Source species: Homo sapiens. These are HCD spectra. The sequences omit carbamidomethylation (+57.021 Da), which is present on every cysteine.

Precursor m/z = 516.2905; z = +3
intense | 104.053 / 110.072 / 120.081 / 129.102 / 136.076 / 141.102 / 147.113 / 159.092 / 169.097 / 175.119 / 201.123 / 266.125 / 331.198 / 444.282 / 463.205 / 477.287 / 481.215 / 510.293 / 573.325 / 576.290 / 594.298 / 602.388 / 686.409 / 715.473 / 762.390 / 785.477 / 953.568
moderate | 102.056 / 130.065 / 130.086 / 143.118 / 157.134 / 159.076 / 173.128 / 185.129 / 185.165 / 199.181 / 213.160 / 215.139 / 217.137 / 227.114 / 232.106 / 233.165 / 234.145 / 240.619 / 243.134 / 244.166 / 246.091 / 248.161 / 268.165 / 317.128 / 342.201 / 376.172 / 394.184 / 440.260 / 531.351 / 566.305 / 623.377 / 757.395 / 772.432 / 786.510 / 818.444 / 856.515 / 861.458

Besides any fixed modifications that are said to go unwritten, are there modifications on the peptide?
No, nothing to report.

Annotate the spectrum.
147.11 -> y1 +K, 234.15 -> y2 +S, 331.20 -> y3 +P, 444.28 -> y4 +I, 573.33 -> y5 +E, 686.41 -> y6 +L, 785.48 -> y7 +V, 856.52 -> y8 +A, 953.57 -> y9 +P, 477.29 -> y9^2, 266.13 -> b2 +HQ, 394.18 -> b3 +Q, 481.22 -> b4 +S, 594.30 -> b5 +I, 762.39 -> b7 +PA, 861.46 -> b8 +V, 129.10 -> y1-H2O, 130.09 -> y1-NH3, 376.17 -> b3-H2O, 463.21 -> b4-H2O, 232.11 -> b4-H2O^2, 576.29 -> b5-H2O, 566.31 -> a5, 510.29 -> prec-H2O^3, 141.10 -> int. PA-CO, 169.10 -> int. PA, 173.13 -> int. SI-CO, 185.17 -> int. VL-CO, 201.12 -> int. SI, 213.16 -> int. VL, 215.14 -> int. LE-CO, 243.13 -> int. LE, 268.17 -> int. PAV, 342.20 -> int. VLE, 623.38 -> int. PAVLEI, 102.06 -> immonium E, 110.07 -> immonium H

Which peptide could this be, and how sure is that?
* HQQSIPAVLEIPSK, high, 99%

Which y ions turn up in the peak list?
y1, y2, y3, y4, y5, y6, y7, y8 and y9.